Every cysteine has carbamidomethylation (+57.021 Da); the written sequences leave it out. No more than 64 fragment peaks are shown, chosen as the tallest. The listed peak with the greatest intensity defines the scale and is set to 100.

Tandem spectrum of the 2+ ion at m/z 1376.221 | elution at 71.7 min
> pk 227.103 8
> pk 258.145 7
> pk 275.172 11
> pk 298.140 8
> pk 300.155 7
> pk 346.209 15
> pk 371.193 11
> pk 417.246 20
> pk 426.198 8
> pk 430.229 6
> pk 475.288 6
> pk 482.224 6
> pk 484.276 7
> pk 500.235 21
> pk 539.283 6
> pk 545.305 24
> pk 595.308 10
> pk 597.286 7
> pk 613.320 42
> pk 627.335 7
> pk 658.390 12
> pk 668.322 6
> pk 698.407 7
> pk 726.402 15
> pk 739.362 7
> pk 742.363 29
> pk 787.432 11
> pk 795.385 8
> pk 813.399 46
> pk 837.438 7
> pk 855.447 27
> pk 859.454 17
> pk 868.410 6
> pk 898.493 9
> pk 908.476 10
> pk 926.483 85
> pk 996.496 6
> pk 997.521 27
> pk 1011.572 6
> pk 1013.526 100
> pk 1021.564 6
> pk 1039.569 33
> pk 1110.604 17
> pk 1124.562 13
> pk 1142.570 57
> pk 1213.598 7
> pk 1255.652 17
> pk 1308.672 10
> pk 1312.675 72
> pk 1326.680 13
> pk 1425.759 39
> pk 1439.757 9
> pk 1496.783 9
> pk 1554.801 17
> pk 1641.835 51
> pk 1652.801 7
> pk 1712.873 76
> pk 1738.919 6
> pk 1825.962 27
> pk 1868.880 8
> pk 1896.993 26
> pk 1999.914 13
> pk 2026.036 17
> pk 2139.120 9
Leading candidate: IPTTAELEAIASELGIEPEEIQAAQK
Estimated confidence: very high
Modifications: none | Elemental formula: C120H199N29O44 | Theoretical neutral mass: 2750.4226 Da | Matched intensity: 82% | Bonds covered: 19 of 25 | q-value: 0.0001 | Protein: Slr1809 protein (slr1809, P73692) | Protein positions: 26-51 | Neutral mass: 2750.427 Da | Order not fixed by the main ion series: I1-A5, P18-E19, Q25-K26
Peaks accounted for:
227.10 int(EP)
258.15 y2-NH3
275.17 y2
300.16 int(PTT)
346.21 y3
371.19 int(EIQ)
417.25 y4
484.28 b5
500.24 int(EEIQ)
545.31 y5
595.31 b6-H2O
597.29 int(PEEIQ)
613.32 b6
658.39 y6
668.32 int(PEEIQA)
698.41 a7
726.40 b7
787.43 y7
837.44 b8-H2O
855.45 b8
898.49 a9
908.48 b9-H2O
926.48 b9
996.50 y9-NH3
1011.57 a10
1013.53 y9
1021.56 b10-H2O
1039.57 b10
1110.60 b11
1124.56 y10-H2O
1142.57 y10
1255.65 y11
1308.67 b13-H2O
1312.68 y12
1326.68 b13
1425.76 y13
1439.76 b14
1496.78 b15
1554.80 y14
1641.84 y15
1712.87 y16
1738.92 b17
1825.96 y17
1896.99 y18
2026.04 y19
2139.12 y20

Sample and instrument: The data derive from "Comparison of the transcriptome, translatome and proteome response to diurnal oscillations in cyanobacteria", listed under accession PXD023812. The sample comes from Synechocystis sp. PCC 6803 substr. GT-I. The peptides come from proteins digested with trypsin. Mass spectrometer: Q Exactive HF. Fragmentation method: HCD.